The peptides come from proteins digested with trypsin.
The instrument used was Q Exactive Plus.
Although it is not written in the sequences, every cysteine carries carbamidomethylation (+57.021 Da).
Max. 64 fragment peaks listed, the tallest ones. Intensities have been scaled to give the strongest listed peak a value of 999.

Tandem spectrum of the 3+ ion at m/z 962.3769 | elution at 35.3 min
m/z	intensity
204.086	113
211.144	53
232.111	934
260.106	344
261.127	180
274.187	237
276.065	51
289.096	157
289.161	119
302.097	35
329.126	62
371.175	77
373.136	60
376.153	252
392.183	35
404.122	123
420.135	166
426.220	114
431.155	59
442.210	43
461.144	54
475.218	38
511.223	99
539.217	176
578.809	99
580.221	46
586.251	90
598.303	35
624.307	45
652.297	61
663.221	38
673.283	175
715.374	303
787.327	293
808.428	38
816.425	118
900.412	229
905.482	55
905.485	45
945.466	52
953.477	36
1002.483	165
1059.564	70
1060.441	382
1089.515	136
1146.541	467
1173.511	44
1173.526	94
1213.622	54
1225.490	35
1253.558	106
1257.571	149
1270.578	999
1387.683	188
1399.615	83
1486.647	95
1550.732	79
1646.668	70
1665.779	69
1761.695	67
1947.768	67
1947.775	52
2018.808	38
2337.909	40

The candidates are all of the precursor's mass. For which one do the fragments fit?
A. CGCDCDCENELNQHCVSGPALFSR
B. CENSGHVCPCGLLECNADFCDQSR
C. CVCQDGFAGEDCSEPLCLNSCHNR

Option C. A count of matched b and y ions gives 0 for A, 2 for B and 19 for C.

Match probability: 0.99
Fragment annotation:
m/z 1270.58: y10
m/z 232.11: a2
m/z 1060.44: y8
m/z 260.11: b2
m/z 787.33: y6
m/z 900.41: y7
m/z 673.28: y5
m/z 420.14: b3
m/z 289.10: int CQ
m/z 404.12: int CQD
m/z 289.16: y2
m/z 426.22: y3
m/z 1253.56: y10-NH3
m/z 1486.65: y12
m/z 1173.53: y9
m/z 586.25: y4
m/z 1399.62: y11
m/z 371.18: int PLC
m/z 1646.67: y13
m/z 1761.70: y14
m/z 373.14: int AGED
m/z 461.14: int CQDG
m/z 211.14: int PL
m/z 1947.78: y16
m/z 276.07: int DC
m/z 2337.91: y20
m/z 663.22: b5
m/z 2018.81: y17
m/z 302.10: int GED
m/z 598.30: int PLCLN